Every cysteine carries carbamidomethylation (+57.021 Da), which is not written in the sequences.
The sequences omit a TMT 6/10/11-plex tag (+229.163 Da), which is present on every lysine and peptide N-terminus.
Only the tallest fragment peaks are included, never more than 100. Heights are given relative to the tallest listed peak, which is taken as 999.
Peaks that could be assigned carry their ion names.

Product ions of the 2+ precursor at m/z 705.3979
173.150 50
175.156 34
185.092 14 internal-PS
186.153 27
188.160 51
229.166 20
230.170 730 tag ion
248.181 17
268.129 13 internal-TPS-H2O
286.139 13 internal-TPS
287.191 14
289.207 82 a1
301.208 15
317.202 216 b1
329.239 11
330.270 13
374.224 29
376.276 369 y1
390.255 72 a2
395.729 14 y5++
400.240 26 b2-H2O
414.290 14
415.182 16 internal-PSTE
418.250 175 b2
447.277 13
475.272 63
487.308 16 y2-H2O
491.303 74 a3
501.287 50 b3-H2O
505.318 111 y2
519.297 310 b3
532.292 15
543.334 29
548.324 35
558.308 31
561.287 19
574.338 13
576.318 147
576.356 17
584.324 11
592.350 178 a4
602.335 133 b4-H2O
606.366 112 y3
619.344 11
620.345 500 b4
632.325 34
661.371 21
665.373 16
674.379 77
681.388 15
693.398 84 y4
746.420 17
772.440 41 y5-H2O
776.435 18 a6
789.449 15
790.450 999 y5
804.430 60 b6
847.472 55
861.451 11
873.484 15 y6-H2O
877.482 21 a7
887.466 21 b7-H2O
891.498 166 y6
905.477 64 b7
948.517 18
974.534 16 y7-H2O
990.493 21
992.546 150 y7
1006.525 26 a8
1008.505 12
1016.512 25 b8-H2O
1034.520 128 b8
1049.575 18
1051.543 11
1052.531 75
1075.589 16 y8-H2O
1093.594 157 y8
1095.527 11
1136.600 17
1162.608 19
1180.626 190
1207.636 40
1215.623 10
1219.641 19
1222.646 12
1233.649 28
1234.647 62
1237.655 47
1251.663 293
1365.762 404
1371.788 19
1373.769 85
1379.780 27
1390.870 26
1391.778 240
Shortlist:
- STTTPSTEK - near certain, 99%
Mods: only the fixed ones; Monoisotopic mass: 1408.7815 Da; Matched intensity: 66%; Cleavages seen: 8 of 8; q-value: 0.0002; Protein match: Peptidase T (pepT, P65805); Order not shown by the fragments: none

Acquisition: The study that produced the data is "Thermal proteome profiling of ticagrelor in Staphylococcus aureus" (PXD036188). Species of origin: Staphylococcus aureus. Conditions of this sample: tmt mix: ticagrelor doses and temperatures (2D thermal proteome profiling). The proteins had been digested by trypsin. Mass spectrometer used: Q Exactive.